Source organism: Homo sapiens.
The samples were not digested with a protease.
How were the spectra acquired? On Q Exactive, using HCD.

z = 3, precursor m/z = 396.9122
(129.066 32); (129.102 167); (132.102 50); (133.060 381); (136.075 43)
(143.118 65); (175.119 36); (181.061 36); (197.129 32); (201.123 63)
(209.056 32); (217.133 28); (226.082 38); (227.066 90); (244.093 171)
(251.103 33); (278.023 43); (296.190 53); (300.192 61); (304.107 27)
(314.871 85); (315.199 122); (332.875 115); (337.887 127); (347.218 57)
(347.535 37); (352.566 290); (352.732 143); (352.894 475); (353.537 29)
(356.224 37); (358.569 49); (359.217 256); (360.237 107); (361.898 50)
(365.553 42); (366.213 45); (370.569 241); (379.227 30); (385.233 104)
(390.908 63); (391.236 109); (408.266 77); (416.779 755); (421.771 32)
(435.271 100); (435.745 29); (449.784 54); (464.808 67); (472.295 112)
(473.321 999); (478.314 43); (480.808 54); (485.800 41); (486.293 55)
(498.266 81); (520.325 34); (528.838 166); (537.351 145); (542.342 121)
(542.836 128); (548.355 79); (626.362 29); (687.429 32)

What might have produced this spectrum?
DQLKRIFRL
Assignment confidence: 99%

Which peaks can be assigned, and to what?
132.10 (y(1)), 226.08 (b(2)-H2O), 227.07 (b(2)-NH3), 244.09 (b(2)), 352.73 (y(5)++), 358.57 (y(8)+++), 390.91 (precursor-H2O+++), 391.24 (precursor-NH3+++), 408.27 (y(6)-NH3++), 416.78 (y(6)++), 435.27 (y(3)), 464.81 (y(7)-NH3++), 473.32 (y(7)++), 528.84 (y(8)-NH3++), 537.35 (y(8)++), 548.36 (y(4)), 687.43 (y(5)-NH3)